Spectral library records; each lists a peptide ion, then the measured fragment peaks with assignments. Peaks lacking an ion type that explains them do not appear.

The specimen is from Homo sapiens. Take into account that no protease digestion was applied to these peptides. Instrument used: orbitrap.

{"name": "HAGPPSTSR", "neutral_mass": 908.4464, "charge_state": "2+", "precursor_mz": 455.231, "mz": [70.066, 74.061, 101.072, 110.072, 127.087, 129.066, 155.082, 175.120, 181.109, 185.092, 209.103, 248.114, 266.126, 547.289, 644.338, 683.345, 684.332, 701.358, 772.394], "relInt": [89, 238, 40, 788, 38, 23, 52, 129, 312, 70, 834, 125, 65, 56, 306, 36, 42, 999, 538], "ann": ["imm(P)", "imm(T)", "internal-AG-CO", "imm(H)", "internal-GP-CO", "internal-AG", "internal-GP", "y1", "a2", "internal-PS", "b2", "b3-H2O", "b3", "y5", "y6", "y7-H2O", "y7-NH3", "y7", "y8"]}
Match confidence: high

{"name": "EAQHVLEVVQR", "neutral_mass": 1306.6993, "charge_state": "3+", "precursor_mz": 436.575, "mz": [101.072, 102.056, 110.072, 158.093, 171.149, 173.093, 175.119, 199.143, 201.626, 228.133, 286.152, 303.178, 385.219, 402.246, 448.194, 466.202, 490.289, 501.314, 547.263, 565.271, 612.349, 630.359, 660.349, 678.350, 743.446, 789.392, 807.400, 842.511, 888.451], "relInt": [40, 292, 118, 38, 61, 127, 334, 45, 101, 39, 176, 448, 42, 981, 664, 58, 34, 645, 999, 84, 264, 533, 445, 31, 139, 473, 30, 82, 71], "ann": ["imm(Q)", "a1", "imm(H)", "y1-NH3", "internal-VV-CO", "a2", "y1", "internal-VV", "y3²⁺", "internal-VQ", "y2-NH3", "y2", "y3-NH3", "y3", "b4-H2O", "b4", "y8²⁺", "y4", "b5-H2O", "b5", "y5-H2O", "y5", "b6-H2O", "b6", "y6", "b7-H2O", "b7", "y7", "b8-H2O"]}
Match confidence: high

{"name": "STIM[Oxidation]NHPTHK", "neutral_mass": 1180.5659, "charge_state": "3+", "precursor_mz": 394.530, "mz": [84.082, 86.097, 110.072, 129.103, 130.087, 147.113, 161.092, 189.087, 284.170, 385.220, 408.709, 440.708, 464.260, 482.271, 733.369, 862.400, 975.485, 993.494], "relInt": [452, 372, 415, 999, 121, 156, 427, 266, 68, 65, 111, 216, 110, 301, 65, 136, 199, 405], "ann": ["imm(K-NH3)", "imm(L/I)", "imm(H)", "y1-H2O", "y1-NH3", "y1", "a2", "b2", "y2", "y3", "y7-CH4SO²⁺", "y7²⁺", "y4-H2O", "y4", "y6", "y7-H2O", "y8-H2O", "y8"]}
Match confidence: high

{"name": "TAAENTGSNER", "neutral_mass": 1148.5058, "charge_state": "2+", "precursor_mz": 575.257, "mz": [84.044, 102.056, 112.087, 143.081, 145.097, 173.092, 175.120, 201.087, 216.098, 226.119, 244.129, 272.126, 304.161, 315.131, 373.174, 416.176, 418.203, 470.191, 480.209, 505.237, 544.253, 545.236, 562.259, 645.292, 663.307, 759.332, 760.325, 777.350, 906.391, 959.410, 960.396, 977.431], "relInt": [65, 57, 37, 63, 658, 999, 177, 268, 33, 34, 277, 47, 32, 26, 37, 31, 40, 38, 44, 111, 37, 57, 615, 39, 485, 167, 139, 943, 633, 33, 225, 917], "ann": ["imm(E-H2O)", "imm(E)", "imm(R-NH3)", "internal-AA", "a2", "b2", "y1", "internal-AE", "internal-NT", "b3-H2O", "b3", "internal-AAE", "y2", "internal-AEN", "b4", "internal-AENT", "y3", "b5-NH3", "y9-H2O²⁺", "y4", "y5-H2O", "y5-NH3", "y5", "b7", "y6", "y7-H2O", "y7-NH3", "y7", "y8", "y9-H2O", "y9-NH3", "y9"]}
Match confidence: fairly high